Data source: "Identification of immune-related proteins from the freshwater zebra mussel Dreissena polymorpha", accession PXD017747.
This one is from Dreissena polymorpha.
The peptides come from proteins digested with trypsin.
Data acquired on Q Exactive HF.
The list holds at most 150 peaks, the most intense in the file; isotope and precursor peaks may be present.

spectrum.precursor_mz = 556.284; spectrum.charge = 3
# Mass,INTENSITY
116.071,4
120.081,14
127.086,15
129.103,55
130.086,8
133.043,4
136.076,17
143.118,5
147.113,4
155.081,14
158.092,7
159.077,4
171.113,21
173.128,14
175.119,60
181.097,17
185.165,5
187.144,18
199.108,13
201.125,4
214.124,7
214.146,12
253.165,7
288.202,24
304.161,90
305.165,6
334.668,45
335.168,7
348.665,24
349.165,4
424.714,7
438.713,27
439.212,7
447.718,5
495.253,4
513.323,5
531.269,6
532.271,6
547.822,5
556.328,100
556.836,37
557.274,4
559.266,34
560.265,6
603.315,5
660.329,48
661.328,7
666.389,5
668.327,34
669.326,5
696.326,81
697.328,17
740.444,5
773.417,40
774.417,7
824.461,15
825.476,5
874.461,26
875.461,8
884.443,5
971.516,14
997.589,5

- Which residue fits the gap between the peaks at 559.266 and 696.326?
  Spacing 137.060 -> histidine (H), residue mass 137.059.

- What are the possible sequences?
  IRC[+57.0215]EHPTLGALDER (high)

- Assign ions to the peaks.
  y1 = 175.12, y2 = 304.16, y4 = 532.27, y5 = 603.32, y6 = 660.33, y7 = 773.42, y8 = 874.46, y9 = 971.52, b4 = 559.27, b5 = 696.33, b5 2+ = 348.67, b7 2+ = 447.72, y1-NH3 = 158.09, b2-NH3 = 253.17, b2-NH3 2+ = 127.09, b7-H2O 2+ = 438.71, b8-H2O 2+ = 495.25, a4 = 531.27, a5 = 668.33, internal-LG-CO = 143.12, internal-LG = 171.11, internal-PT-H2O = 181.10, internal-PT = 199.11, imm. C(cam) = 133.04, y2 isotope = 305.17, b5 2+ isotope = 349.17, b7-H2O 2+ isotope = 439.21, b4 isotope = 560.27, y6 isotope = 661.33, a5 isotope = 669.33, b5 isotope = 697.33, y7 isotope = 774.42, y8 isotope = 875.46

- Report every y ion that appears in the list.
  y1, y2, y4, y5, y6, y7, y8 and y9.

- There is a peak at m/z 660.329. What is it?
  m/z 660.329 corresponds to y6, i.e. the last 6 residues (GALDER), charge 1+.